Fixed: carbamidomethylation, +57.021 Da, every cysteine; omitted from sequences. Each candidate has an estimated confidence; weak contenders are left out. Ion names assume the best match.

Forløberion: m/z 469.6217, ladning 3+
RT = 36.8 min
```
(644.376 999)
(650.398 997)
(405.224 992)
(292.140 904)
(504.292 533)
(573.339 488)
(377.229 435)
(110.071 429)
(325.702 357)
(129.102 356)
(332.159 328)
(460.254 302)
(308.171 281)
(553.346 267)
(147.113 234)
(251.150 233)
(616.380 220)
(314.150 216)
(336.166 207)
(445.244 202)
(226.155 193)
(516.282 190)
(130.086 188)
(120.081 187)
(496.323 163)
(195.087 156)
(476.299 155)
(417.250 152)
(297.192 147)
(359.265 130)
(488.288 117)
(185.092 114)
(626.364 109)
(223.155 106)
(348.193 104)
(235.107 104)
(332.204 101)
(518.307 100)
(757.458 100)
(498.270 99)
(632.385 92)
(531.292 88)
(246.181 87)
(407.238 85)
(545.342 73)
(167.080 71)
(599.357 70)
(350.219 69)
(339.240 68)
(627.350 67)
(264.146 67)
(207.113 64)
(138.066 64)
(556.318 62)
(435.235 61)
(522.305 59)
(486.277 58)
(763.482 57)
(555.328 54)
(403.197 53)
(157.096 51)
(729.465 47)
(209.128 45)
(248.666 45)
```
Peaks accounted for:
- 147.11: y1
- 246.18: y2
- 359.27: y3
- 496.32: y4
- 248.67: y4^2
- 553.35: y5
- 650.40: y6
- 325.70: y6^2
- 763.48: y7
- 226.16: b2
- 157.10: b3^2
- 460.25: b4
- 573.34: b5
- 644.38: b6
- 757.46: b7
- 129.10: y1-H2O
- 130.09: y1-NH3
- 209.13: b2-NH3
- 555.33: b5-H2O
- 556.32: b5-NH3
- 626.36: b6-H2O
- 627.35: b6-NH3
- 516.28: b10-NH3^2
- 545.34: a5
- 616.38: a6
- 729.47: a7
- 167.08: PS-H2O internal
- 185.09: PS internal
- 195.09: GH internal
- 207.11: SF-CO internal
- 223.16: HL-CO internal
- 235.11: SF internal
- 251.15: HL internal
- 292.14: PGH internal
- 308.17: GHL internal
- 314.15: PSF-H2O internal
- 332.16: PSF internal
- 348.19: SFL internal
- 350.22: HLV internal
- 405.22: LPGH internal
- 407.24: GHLV internal
- 445.24: PSFL internal
- 504.29: PGHLV internal
- 110.07: immonium H
- 120.08: immonium F
Sequence: KPSFLALPGHLVK 99%
Modifications: none
Formula: C68H111N17O15
Monoisotopic mass: 1405.8446 Da
Mass error: -0.9 ppm
Explained intensity: 83%
Bond coverage: 11 of 12
Measured neutral mass: 1405.843 Da
Residues the ladder does not order: K1-P2

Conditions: Sample details: run type: standard. Peptides were fragmented with HCD. These are synthetic peptides, not a digest.